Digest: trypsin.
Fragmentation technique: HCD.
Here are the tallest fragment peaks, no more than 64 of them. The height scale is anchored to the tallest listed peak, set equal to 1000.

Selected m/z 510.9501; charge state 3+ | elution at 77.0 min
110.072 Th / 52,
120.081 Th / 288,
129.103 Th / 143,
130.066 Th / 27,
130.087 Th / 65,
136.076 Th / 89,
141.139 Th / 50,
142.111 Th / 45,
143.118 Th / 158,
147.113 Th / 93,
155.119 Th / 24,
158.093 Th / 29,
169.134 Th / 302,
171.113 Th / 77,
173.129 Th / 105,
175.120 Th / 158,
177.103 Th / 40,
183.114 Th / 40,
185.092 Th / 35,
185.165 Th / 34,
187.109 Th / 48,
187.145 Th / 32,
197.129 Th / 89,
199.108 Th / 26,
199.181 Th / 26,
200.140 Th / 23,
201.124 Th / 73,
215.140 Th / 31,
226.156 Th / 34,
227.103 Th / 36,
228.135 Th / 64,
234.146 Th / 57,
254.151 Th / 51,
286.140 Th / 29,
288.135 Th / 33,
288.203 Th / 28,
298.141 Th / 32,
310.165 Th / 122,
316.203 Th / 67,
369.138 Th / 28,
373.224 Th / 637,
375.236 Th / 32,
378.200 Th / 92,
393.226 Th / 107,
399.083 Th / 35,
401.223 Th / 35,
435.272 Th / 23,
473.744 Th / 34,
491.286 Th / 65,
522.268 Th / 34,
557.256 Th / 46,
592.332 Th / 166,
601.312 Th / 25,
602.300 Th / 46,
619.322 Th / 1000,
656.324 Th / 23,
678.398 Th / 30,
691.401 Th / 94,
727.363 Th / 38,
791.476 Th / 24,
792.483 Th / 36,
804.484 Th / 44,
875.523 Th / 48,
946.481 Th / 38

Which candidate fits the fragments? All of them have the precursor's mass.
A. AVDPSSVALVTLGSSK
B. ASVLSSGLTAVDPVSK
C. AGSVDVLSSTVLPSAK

Best fit: A

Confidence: confident, 99%
What each peak is: {"y1-H2O": 129.103, "y1-NH3": 130.087, "a2": 143.118, "y1": 147.113, "b2": 171.113, "y2": 234.146, "b3": 286.140, "y4": 378.200, "y5": 491.286, "b6": 557.256, "y6": 592.332, "b7": 656.324, "y7": 691.401, "b8": 727.363, "y8": 804.484, "y9": 875.523}